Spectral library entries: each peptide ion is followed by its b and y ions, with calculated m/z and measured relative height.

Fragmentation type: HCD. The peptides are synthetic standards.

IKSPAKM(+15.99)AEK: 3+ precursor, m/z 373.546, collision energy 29
147.113 : 512 y1
242.186 : 188 b2
276.155 : 54 y2
347.184 : 176 y6++
347.193 : 176 y3
395.710 : 1000 y7++
439.226 : 715 y8++
494.228 : 149 y4
503.273 : 520 y9++
622.323 : 230 y5
693.360 : 317 y6
790.413 : 610 y7
877.445 : 190 y8

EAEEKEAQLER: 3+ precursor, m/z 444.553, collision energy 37
175.119 : 786 y1
201.087 : 130 b2
209.126 : 20 y3++
304.162 : 565 y2
308.674 : 5 y5++
330.130 : 7 b3
417.246 : 1000 y3
437.243 : 139 y7++
501.764 : 21 y8++
545.304 : 421 y4
566.286 : 11 y9++
587.267 : 30 b5
601.804 : 18 y10++
616.341 : 722 y5
745.384 : 719 y6
873.479 : 110 y7
1002.521 : 34 y8

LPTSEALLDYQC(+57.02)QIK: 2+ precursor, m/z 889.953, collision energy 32
147.113 : 146 y1
211.144 : 355 b2
260.197 : 134 y2
312.192 : 172 b3
388.255 : 109 y3
399.224 : 87 b4
528.266 : 162 b5
548.286 : 489 y4
599.304 : 570 b6
676.345 : 258 y5
712.388 : 268 b7
825.472 : 56 b8
833.411 : 255 y14++
839.408 : 651 y6
940.499 : 133 b9
954.435 : 853 y7
1067.519 : 1000 y8
1103.562 : 35 b10
1180.603 : 620 y9
1231.620 : 39 b11
1251.640 : 593 y10
1380.683 : 196 y11
1467.715 : 401 y12
1568.762 : 342 y13
1665.815 : 39 y14

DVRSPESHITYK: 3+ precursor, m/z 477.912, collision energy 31
147.113 : 544 y1
215.103 : 71 b2
229.622 : 16 b4++
278.148 : 75 b5++
310.176 : 357 y2
331.187 : 492 y5++
342.669 : 33 b6++
371.204 : 90 b3
374.703 : 750 y6++
411.224 : 501 y3
439.224 : 78 y7++
454.715 : 1000 b8++
458.236 : 288 b4
487.751 : 63 y8++
511.257 : 361 b9++
524.308 : 694 y4
531.267 : 47 y9++
561.781 : 564 b10++
609.317 : 114 y10++
643.312 : 152 b11++
661.367 : 182 y5
684.331 : 806 b6
748.399 : 242 y6
771.363 : 754 b7
877.441 : 33 y7
908.422 : 241 b8

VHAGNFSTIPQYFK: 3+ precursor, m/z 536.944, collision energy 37
147.113 : 167 y1
237.135 : 410 b2
294.181 : 115 y2
308.172 : 156 b3
341.682 : 183 y5++
365.193 : 46 b4
457.245 : 362 y3
479.236 : 319 b5
585.303 : 72 y4
626.305 : 314 b6
682.356 : 1000 y5
713.337 : 63 b7
795.440 : 34 y6
814.384 : 82 b8
896.488 : 60 y7

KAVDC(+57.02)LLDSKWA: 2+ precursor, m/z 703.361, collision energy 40
200.139 : 433 b2
276.134 : 1000 y2
299.208 : 770 b3
404.229 : 233 y3
414.235 : 738 b4
491.261 : 132 y4
574.265 : 406 b5
606.288 : 52 y5
687.349 : 641 b6
800.433 : 391 b7
915.460 : 432 b8
1002.492 : 158 b9
1130.587 : 50 b10

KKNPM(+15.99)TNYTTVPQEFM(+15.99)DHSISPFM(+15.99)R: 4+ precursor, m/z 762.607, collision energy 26
129.102 : 27 b2++
175.119 : 23 y1
257.197 : 8 b2
371.240 : 13 b3
415.713 : 9 b7++
495.745 : 12 y8++
497.245 : 25 b8++
547.769 : 57 b9++
566.276 : 48 y4
585.261 : 371 y14+++
598.292 : 109 b10++
599.294 : 23 b15+++
615.328 : 14 b5
618.283 : 25 y15+++
647.827 : 183 b11++
653.308 : 48 y5
696.353 : 10 b12++
700.310 : 30 y11++
716.376 : 8 b6
764.832 : 42 y12++
766.392 : 17 y6
828.861 : 36 y13++
830.419 : 14 b7
853.424 : 31 y7
877.387 : 1000 y14++
926.921 : 52 y15++
977.445 : 69 y16++
990.483 : 14 y8
993.482 : 12 b8
1027.969 : 49 y17++
1195.578 : 15 b10
1294.646 : 35 b11

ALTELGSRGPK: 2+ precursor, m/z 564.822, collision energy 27
147.113 : 45 y1
185.128 : 297 b2
244.166 : 44 y2
286.176 : 133 b3
301.187 : 65 y3
357.716 : 46 y7++
415.219 : 163 b4
422.238 : 97 y8++
472.762 : 1000 y9++
528.303 : 56 b5
529.304 : 189 y10++
544.320 : 91 y5
585.324 : 20 b6
601.342 : 676 y6
714.426 : 400 y7
828.457 : 52 b8
843.468 : 203 y8
885.479 : 69 b9
944.516 : 425 y9
982.532 : 25 b10

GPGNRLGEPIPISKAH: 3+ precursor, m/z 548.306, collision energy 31
155.081 : 31 b2
156.077 : 134 y1
212.103 : 10 b3
227.114 : 46 y2
278.166 : 2 y5++
326.146 : 9 b4
326.692 : 759 y6++
355.209 : 35 y3
391.201 : 80 b8++
431.761 : 13 y8++
439.728 : 851 b9++
442.241 : 219 y4
496.270 : 214 b10++
544.796 : 14 b11++
555.325 : 95 y5
595.331 : 30 b6
601.338 : 3 b12++
652.378 : 1000 y6
716.407 : 3 y13++
744.420 : 8 b15++
744.918 : 34 y14++
781.395 : 357 b8
862.515 : 22 y8
878.448 : 31 b9
991.532 : 229 b10